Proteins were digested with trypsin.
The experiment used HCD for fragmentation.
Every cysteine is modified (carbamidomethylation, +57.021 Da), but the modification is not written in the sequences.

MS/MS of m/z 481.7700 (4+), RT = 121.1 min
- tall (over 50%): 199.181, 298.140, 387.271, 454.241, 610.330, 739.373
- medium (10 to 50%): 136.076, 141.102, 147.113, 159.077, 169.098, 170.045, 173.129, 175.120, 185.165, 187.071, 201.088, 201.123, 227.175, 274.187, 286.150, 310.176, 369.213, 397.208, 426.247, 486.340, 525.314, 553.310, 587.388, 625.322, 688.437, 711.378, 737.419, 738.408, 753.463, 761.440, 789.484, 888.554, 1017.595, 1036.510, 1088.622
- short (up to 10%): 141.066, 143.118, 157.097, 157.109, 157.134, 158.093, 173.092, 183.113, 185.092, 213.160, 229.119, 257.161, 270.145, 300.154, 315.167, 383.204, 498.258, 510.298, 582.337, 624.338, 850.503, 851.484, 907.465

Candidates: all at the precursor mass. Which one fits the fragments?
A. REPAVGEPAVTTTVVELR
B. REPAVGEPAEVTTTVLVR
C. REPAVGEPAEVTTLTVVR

B: REPAVGEPAEVTTTVLVR. Matched b and y ions stand at 10 for A, 18 for B and 16 for C.

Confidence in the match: confident
Ions assigned: b4 (454.241) | y3 (387.271) | b6 (610.330) | int EPA (298.140) | b7 (739.373) | y4 (486.340) | b5 (553.310) | int PA (169.098) | y5 (587.388) | y1 (175.120) | y7 (789.484) | int VT-CO (173.129) | a5 (525.314) | a4 (426.247) | int GE (187.071) | y6 (688.437) | int PA-CO (141.102) | int VT (201.123) | y2 (274.187) | a7 (711.378) | y8 (888.554) | int EPAV (397.208) | y9 (1017.595) | b2 (286.150) | y10 (1088.622) | int VL-CO (185.165) | b10 (1036.510) | int AE (201.088) | int GE-CO (159.077) | int VL (213.160) | int VT-H2O (183.113) | a6 (582.337) | y1-NH3 (158.093) | b3 (383.204) | y2-NH3 (257.161) | int EV (229.119) | int PAEVT (498.258) | y1-H2O (157.109) | b9 (907.465) | int AE-CO (173.092) | int VG (157.097) | int AEV (300.154)